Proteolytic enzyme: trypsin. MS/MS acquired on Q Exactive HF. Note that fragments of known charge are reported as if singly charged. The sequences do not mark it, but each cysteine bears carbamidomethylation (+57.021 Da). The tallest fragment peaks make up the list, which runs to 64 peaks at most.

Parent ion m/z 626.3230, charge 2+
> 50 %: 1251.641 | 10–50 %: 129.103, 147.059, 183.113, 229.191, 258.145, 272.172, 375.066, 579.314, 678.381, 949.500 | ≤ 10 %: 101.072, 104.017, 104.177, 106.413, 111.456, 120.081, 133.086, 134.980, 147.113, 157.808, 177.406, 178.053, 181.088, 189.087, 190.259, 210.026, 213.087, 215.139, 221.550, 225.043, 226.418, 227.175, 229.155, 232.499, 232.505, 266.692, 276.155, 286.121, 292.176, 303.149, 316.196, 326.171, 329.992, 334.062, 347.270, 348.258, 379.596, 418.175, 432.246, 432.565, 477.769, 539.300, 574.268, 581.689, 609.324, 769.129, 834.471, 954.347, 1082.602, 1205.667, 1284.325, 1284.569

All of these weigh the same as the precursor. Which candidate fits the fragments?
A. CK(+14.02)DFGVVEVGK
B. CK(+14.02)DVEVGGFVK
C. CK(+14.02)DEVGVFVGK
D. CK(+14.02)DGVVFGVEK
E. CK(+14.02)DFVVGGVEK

CK(+14.02)DGVVFGVEK, labeled D. Match counts for b and y ions: 6 for A, 5 for B, 5 for C, 10 for D and 7 for E.

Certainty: high
Peak assignments:
* 1251.641 = p
* 949.500 = y_9
* 129.103 = y_1-H2O
* 678.381 = y_6
* 258.145 = y_2-H2O
* 579.314 = y_5
* 276.155 = y_2
* 303.149 = b_2
* 147.113 = y_1
* 432.246 = y_4
* 834.471 = y_8
* 286.121 = b_2-NH3
* 574.268 = b_5
* 418.175 = b_3
* 120.081 = imm F